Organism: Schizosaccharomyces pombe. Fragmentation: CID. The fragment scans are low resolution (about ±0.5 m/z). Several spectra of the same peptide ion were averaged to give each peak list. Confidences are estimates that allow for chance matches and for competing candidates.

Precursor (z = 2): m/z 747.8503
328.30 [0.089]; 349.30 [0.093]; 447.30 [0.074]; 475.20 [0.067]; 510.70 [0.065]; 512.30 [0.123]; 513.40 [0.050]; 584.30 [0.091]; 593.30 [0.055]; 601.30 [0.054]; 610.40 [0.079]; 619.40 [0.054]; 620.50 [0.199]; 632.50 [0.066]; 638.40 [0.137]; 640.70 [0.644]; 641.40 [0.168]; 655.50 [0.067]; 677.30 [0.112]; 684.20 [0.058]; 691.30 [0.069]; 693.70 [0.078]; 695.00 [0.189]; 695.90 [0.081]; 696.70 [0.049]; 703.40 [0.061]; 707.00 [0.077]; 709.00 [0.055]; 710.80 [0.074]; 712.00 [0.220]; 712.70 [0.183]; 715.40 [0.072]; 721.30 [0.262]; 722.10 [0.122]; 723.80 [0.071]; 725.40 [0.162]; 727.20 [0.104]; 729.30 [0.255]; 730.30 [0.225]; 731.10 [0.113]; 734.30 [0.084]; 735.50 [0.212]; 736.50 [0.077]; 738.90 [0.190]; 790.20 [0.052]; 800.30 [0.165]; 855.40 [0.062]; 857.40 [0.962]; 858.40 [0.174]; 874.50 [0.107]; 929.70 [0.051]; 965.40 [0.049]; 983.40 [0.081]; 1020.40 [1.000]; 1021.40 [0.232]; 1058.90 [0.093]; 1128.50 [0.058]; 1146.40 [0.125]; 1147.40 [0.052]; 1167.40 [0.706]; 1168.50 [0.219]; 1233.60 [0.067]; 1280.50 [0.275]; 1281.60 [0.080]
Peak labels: 349.30 is y3; 512.30 is y4; 800.30 is y6; 857.40 is y7; 1020.40 is y8; 510.70 is y8²⁺; 1167.40 is y9; 584.30 is y9²⁺; 1280.50 is y10; 640.70 is y10²⁺; 328.30 is b3; 475.20 is b4; 638.40 is b5; 855.40 is b7; 983.40 is b8; 1146.40 is b9; 1233.60 is b10; 620.50 is b5-H2O; 677.30 is b6-H2O; 965.40 is b8-H2O; 1128.50 is b9-H2O; 447.30 is a4; 610.40 is a5; 738.90 is prec-H2O²⁺; 513.40 is y4 iso1; 858.40 is y7 iso1; 1021.40 is y8 iso1; 1147.40 is b9 iso1; 1168.50 is y9 iso1; 1281.60 is y10 iso1
Shortlist:
#1 TLLFYGC[Carbamidomethyl]QYSDK [99%]
Monoisotopic mass: 1493.6861 Da
Intensity explained: 63%
Source protein: NADPH--cytochrome P450 reductase (ccr1, P36587)
Location: 565-576
Residues whose order the peaks leave open: T1-L2, D11-K12